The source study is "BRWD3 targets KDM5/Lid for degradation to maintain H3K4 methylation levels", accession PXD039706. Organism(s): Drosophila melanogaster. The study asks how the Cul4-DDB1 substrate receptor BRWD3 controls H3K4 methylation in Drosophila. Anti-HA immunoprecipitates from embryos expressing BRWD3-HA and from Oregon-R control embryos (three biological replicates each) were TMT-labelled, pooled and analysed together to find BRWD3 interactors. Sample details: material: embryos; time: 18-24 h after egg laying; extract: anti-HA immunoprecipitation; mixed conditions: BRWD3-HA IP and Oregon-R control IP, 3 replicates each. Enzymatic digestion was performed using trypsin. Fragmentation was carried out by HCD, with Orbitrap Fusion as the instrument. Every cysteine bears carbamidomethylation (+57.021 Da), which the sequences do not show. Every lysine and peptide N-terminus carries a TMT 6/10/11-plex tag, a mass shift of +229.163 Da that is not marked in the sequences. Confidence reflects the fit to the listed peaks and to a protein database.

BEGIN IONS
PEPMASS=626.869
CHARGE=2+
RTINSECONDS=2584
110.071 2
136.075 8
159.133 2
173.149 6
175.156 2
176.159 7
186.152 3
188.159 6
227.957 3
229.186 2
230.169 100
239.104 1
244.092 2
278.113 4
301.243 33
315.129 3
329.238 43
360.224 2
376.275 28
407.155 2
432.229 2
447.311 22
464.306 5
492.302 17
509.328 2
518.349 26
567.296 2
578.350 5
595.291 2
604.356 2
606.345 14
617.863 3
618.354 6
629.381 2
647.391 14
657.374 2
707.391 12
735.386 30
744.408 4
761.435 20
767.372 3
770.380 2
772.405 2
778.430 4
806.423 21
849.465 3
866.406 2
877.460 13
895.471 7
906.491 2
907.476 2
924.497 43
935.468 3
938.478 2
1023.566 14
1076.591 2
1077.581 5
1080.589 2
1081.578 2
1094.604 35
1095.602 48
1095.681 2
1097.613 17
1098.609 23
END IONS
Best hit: VYNEAAK [confident]
Modified residues: only the fixed ones
Calculated monoisotopic mass: 1251.7229 Da
Share of listed intensity explained: 69%
Bonds covered: 6 of 6
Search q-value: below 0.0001
Precursor neutral mass: 1251.723 Da
Marked peaks: 376.275: y1 | 447.311: y2 | 518.349: y3 | 647.391: y4 | 761.435: y5 | 924.497: y6 | 329.238: b1 | 492.302: b2 | 606.345: b3 | 735.386: b4 | 806.423: b5 | 877.460: b6 | 629.381: y4-H2O | 744.408: y5-NH3 | 906.491: y6-H2O | 907.476: y6-NH3 | 301.243: a1 | 464.306: a2 | 578.350: a3 | 707.391: a4 | 778.430: a5 | 849.465: a6 | 617.863: prec-H2O^2+ | 618.354: prec-NH3^2+ | 244.092: internal NE | 278.113: internal YN | 315.129: internal NEA | 407.155: internal YNE | 136.075: immonium Y | 230.169: tag ion